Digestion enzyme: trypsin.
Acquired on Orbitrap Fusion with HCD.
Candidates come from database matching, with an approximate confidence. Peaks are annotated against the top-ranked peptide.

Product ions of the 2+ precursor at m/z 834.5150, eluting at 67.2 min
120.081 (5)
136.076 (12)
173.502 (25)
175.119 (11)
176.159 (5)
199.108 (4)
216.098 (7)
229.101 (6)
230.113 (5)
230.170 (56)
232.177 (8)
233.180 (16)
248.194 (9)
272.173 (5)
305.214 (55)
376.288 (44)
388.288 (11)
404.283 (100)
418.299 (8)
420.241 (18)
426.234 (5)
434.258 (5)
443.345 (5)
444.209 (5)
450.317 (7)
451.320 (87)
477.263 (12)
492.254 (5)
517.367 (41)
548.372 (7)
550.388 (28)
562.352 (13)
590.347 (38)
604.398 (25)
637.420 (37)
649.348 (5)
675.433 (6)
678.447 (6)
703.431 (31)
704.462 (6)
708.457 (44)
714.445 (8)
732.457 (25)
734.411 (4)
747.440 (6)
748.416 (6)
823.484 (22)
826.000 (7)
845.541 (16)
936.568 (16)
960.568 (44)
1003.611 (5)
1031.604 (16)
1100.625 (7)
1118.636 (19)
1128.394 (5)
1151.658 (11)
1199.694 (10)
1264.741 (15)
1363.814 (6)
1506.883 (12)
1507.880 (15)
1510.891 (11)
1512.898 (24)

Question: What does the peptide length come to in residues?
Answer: The peptide has 10 residues.

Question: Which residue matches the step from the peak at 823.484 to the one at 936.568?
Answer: The match is leucine or isoleucine (L/I): gap 113.084, residue mass 113.084.

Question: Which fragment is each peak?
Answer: y1 (451.320) | y2 (550.388) | y3 (637.420) | y4 (708.457) | y5 (823.484) | y6 (936.568) | y8 (1151.658) | y9 (1264.741) | b1 (404.283) | b2 (517.367) | b3 (604.398) | b4 (732.457) | b5 (845.541) | b6 (960.568) | b7 (1031.604) | b8 (1118.636) | b4-H2O (714.445) | b8-H2O (1100.625) | b9-H2O (1199.694) | a1 (376.288) | a4 (704.462) | a7 (1003.611) | parent-NH3++ (826.000) | internal-SQ (216.098) | internal-SQLD (444.209) | whole tag (305.214)

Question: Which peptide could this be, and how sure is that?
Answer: [TMTpro]-VLSQLDASVK[TMTpro] - very strong, 99%